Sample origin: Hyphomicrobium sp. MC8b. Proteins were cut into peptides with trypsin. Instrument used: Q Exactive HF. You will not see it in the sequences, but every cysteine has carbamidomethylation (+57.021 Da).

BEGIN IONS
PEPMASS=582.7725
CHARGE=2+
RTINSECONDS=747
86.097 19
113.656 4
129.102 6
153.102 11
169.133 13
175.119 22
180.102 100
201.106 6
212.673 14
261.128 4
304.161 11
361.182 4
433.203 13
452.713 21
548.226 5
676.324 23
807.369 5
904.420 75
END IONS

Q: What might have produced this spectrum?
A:
* LM[+15.9949]PMKDEER | 99%

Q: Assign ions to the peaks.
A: 904.420 y7+ | 676.324 y5+ | 175.119 y1+ | 452.713 y7++ | 86.097 imm(L/I) | 433.203 y3+ | 304.161 y2+ | 548.226 y4+ | 807.369 y6+ | 261.128 b2+

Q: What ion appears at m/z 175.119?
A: The annotation at m/z 175.119 is y1+, which stands for the last residue (R), charge 1+.